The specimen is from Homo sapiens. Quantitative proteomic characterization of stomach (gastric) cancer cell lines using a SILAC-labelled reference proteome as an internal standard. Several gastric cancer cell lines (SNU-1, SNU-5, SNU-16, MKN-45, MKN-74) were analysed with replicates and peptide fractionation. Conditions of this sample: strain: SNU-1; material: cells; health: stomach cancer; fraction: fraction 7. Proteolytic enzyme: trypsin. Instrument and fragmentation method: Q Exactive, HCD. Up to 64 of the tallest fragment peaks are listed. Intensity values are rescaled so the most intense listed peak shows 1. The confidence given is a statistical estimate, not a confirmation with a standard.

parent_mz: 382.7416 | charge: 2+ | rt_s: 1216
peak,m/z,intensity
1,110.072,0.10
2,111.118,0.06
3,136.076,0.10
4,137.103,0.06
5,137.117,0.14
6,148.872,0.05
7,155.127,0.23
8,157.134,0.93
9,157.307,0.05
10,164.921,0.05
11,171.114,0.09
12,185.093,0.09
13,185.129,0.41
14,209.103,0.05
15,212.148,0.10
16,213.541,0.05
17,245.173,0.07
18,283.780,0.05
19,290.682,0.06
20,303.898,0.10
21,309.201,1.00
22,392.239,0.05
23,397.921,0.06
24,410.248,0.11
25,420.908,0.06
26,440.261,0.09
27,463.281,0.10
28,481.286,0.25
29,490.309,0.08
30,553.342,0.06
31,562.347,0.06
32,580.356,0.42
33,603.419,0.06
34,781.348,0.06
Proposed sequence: ALVATPGK[Label:13C(6)15N(2)] [very high]
Modifications: a heavy SILAC label on K8
Error: +0.4 ppm
Intensity explained: 76%
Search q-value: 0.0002
Order not fixed by the main ion series: A1-L2
Explained peaks:
m/z 155.127: y1
m/z 212.148: y2
m/z 309.201: y3
m/z 410.248: y4
m/z 481.286: y5
m/z 580.356: y6
m/z 290.682: y6^2+
m/z 185.129: b2
m/z 553.342: b6
m/z 137.117: y1-H2O
m/z 392.239: y4-H2O
m/z 463.281: y5-H2O
m/z 562.347: y6-H2O
m/z 157.134: a2
m/z 171.114: internal VA